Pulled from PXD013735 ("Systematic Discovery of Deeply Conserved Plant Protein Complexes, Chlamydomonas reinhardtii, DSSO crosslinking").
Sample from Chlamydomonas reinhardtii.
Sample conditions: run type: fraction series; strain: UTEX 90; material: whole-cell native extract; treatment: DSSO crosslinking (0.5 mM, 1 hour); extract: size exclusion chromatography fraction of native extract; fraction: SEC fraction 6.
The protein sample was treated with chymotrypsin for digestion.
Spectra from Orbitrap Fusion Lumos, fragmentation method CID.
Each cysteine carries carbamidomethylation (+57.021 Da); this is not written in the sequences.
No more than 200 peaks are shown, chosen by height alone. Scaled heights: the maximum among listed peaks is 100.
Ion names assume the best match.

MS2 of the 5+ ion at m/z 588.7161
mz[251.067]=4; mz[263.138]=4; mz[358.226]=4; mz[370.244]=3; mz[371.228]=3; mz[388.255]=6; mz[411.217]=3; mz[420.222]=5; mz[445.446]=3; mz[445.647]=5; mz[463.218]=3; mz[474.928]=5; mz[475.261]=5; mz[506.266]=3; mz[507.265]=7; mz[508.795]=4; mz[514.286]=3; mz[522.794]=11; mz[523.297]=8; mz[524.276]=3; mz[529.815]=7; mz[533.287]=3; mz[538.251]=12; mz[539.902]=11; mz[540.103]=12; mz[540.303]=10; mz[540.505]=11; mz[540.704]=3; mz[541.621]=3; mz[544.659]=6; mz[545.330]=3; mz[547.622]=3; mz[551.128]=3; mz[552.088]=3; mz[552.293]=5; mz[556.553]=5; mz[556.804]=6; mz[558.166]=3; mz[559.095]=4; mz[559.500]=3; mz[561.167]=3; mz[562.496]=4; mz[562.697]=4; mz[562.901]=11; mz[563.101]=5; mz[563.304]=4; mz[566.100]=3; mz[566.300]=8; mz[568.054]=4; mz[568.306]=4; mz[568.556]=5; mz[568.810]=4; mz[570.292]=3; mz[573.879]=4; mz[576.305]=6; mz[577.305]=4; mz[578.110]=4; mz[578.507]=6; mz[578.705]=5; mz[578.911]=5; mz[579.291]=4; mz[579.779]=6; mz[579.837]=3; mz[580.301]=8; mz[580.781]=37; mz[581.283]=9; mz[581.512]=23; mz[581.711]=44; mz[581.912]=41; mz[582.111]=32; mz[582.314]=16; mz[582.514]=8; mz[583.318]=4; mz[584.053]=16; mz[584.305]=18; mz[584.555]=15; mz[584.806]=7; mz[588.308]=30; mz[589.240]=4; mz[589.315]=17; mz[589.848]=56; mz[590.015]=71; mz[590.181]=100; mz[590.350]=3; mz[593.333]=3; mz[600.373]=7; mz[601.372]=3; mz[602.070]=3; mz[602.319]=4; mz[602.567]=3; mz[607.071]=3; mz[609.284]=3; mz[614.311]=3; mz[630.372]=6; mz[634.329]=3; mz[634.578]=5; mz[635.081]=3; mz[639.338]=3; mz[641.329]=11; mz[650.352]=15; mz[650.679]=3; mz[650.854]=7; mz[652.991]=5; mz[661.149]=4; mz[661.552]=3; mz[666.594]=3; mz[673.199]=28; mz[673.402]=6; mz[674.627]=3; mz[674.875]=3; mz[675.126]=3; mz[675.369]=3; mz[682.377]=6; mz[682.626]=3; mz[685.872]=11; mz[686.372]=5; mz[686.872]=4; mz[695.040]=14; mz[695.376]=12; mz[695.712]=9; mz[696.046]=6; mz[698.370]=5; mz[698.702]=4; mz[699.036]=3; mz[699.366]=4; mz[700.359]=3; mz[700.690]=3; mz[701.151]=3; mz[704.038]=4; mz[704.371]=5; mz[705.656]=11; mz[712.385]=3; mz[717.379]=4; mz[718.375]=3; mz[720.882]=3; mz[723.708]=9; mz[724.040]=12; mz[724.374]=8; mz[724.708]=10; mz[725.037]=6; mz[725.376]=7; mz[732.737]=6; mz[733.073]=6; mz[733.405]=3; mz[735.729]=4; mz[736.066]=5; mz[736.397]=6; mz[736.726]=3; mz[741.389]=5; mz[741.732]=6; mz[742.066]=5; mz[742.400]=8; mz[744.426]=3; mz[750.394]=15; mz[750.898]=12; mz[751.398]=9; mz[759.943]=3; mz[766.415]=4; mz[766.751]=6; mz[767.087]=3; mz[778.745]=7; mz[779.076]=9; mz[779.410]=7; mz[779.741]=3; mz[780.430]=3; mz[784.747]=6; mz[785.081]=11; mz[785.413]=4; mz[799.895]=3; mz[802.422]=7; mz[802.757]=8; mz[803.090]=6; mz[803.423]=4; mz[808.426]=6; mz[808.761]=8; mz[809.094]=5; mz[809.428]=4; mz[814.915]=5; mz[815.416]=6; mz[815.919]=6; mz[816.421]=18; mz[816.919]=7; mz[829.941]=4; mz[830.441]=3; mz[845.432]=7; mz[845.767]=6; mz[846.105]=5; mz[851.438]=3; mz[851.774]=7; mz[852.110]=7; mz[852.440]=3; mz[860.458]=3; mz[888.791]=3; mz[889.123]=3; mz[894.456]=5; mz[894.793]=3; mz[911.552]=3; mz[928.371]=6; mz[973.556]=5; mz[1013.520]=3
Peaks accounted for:
388.26  y3 +QKL
717.38  y6 +EAE
593.33  y10++
650.35  y11++ +N
685.87  y12++ +A
750.39  y13++ +E
814.92  y14++ +E
695.04  y18+++
732.74  y19+++ +I
766.42  y20+++ +T
539.90  y23^5 +RKN
547.62  b14+++
704.04  b18+++
741.73  b19+++ +I
784.75  b20+++ +E
808.43  b21+++ +A
851.44  b22+++ +E
370.24  y3-H2O
371.23  y3-NH3
741.39  y13-H2O++
420.22  b7-H2O++
712.39  b12-NH3++
540.10  y23^5 M+1
540.30  y23^5 M+2
540.51  y23^5 M+3
650.85  y11++ M+1
686.37  y12++ M+1
686.87  y12++ M+2
695.38  y18+++ M+1
695.71  y18+++ M+2
696.05  y18+++ M+3
704.37  b18+++ M+1
733.07  y19+++ M+1
733.41  y19+++ M+2
742.07  b19+++ M+1
742.40  b19+++ M+2
750.90  y13++ M+1
751.40  y13++ M+2
766.75  y20+++ M+1
767.09  y20+++ M+2
785.08  b20+++ M+1
785.41  b20+++ M+2
808.76  b21+++ M+1
809.09  b21+++ M+2
809.43  b21+++ M+3
815.42  y14++ M+1
815.92  y14++ M+2
851.77  b22+++ M+1
852.11  b22+++ M+2
852.44  b22+++ M+3
Possible sequences: {"EDRKNTIVKNLEEANQRAIEAEQKL": "99%"}
Mods: none | Elemental formula: C123H211N39O44 | Calculated monoisotopic mass: 2938.5472 Da | Precursor error: -1.1 ppm | Bonds covered: 14 of 24 | Protein: ATP synthase subunit b, chloroplastic (atpF, Q8HTL5) | Location: 50-74 | Observed mass: 2938.544 Da | Residues the ladder does not order: E1-D2, R3-N5, V8-L11, Q16-A18, Q23-L25